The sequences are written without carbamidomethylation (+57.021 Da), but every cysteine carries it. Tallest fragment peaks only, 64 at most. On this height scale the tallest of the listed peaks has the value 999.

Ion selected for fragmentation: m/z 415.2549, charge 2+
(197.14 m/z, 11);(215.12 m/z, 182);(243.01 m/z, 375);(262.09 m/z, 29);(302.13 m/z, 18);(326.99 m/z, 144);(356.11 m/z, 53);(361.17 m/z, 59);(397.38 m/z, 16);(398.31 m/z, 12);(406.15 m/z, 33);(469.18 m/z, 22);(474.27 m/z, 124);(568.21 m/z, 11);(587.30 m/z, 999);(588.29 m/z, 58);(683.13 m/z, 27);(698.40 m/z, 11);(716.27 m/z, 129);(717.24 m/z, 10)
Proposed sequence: IELLVDK, probability 0.50; alternatively LELLVDK, probability 0.50
These differ only by I and L, which have the same mass.
Annotation (best match): {"215.12": "a2", "243.01": "b2", "262.09": "y2", "356.11": "b3", "361.17": "y3", "406.15": "prec-H2O++", "469.18": "b4", "474.27": "y4", "587.30": "y5", "588.29": "y5 iso1", "716.27": "y6", "717.24": "y6 iso1"}

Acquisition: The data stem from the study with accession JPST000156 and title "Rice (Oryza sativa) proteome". Taxonomy: Oryza sativa. Shotgun proteogenomics of undifferentiated cultured rice cells to build a proteome database that maps peptides to the rice genome and finds novel gene features. Tryptic digests were analysed unfractionated or after strong cation exchange or isoelectric focusing fractionation. Sample details: material: undifferentiated cultured cells; extract: tryptic digest; fraction: IEF fraction 1. Proteins were proteolysed with trypsin. For these measurements the instrument was LTQ Orbitrap. Fragments were measured at unit resolution, so match them within 0.5 m/z.